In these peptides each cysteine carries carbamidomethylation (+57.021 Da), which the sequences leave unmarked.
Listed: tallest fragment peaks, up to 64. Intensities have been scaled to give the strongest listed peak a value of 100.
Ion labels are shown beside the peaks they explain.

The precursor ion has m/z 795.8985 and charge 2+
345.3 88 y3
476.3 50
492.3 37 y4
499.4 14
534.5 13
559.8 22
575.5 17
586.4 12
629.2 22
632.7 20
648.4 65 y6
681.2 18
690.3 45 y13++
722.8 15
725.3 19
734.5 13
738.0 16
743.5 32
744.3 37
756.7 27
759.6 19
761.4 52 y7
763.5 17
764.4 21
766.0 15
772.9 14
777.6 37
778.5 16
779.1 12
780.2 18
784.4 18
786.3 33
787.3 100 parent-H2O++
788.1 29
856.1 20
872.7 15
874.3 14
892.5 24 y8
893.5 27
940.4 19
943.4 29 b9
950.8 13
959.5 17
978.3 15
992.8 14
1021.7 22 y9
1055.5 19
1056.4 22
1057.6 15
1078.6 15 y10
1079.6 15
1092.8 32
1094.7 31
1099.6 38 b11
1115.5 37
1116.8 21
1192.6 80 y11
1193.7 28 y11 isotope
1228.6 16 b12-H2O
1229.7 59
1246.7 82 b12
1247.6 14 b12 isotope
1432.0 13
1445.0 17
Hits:
* VIDANGEMLGVM(ox)PTK	90%
* VIDANGEM(ox)LGVMPTK	5%
PTMs: oxidation on M12
Molecular formula: C67H115N17O23S2
Mass error: +2.0 ppm
Explained intensity: 42%
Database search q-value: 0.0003
Protein match: Translation initiation factor IF-3 (infC, A0A6N3H199)
Organism: Eubacterium limosum
Measured neutral mass: 1589.782 Da

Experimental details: Source species: Eubacterium limosum. Sample conditions: strain: ATCC 8486; genome: CP019962.1; material: cells; treatment: gamma-butyrobetaine as growth substrate; dose: 50 mM; medium: defined anaerobic low salt medium. The digesting enzyme was trypsin. MS used: Orbitrap Fusion. Expect fragment mass errors of up to 0.5 m/z.